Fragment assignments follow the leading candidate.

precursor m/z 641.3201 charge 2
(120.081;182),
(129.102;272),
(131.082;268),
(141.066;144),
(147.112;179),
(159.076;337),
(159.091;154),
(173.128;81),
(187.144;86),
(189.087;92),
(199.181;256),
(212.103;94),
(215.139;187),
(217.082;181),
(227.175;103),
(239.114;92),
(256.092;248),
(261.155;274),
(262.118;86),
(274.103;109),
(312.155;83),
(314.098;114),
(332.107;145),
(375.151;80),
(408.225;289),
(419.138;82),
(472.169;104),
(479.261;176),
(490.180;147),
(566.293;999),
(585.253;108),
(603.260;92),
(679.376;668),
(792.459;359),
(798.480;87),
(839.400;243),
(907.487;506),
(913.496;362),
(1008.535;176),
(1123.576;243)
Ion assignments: 147.11 y1 +K, 261.16 y2 +N, 408.23 y3 +F, 479.26 y4 +A, 566.29 y5 +S, 679.38 y6 +I, 792.46 y7 +L, 907.49 y8 +D, 1008.54 y9 +T, 159.08 b2 +AS, 274.10 b3 +D, 375.15 b4 +T, 490.18 b5 +D, 603.26 b6 +L, 129.10 y1-H2O, 141.07 b2-H2O, 256.09 b3-H2O, 472.17 b5-H2O, 585.25 b6-H2O, 131.08 a2, 189.09 internal DT-CO, 199.18 internal LI-CO, 217.08 internal DT, 227.18 internal LI, 262.12 internal FN, 314.10 internal DTD-H2O, 332.11 internal DTD, 419.14 internal SDTD, 120.08 immonium F
Peptide: ASDTDLISAFNK
Confidence in the match: 0.99
Monoisotopic mass: 1280.6248 Da | Share of listed intensity explained: 80% | Cleavages seen: 10 of 11 | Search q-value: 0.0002 | From protein: Uncharacterized protein (Fjoh_1486, A5FJV6) | Residues: 421-432 | Species: Flavobacterium johnsoniae | Residues the ladder does not order: A1-S2

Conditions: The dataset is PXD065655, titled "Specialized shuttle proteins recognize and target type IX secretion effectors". Sample species: Flavobacterium johnsoniae. The sample: strain: CJ1827 (streptomycin-resistant derivative of ATCC 17061); material: cell lysate; medium: Casitone Yeast Extract (CYE); extract: anti-GFP co-immunoprecipitation after DSSO cross-linking. Proteins were cut into peptides with trypsin. Note that the instrument was Q Exactive Plus. Note that fragments of known charge are reported as if singly charged.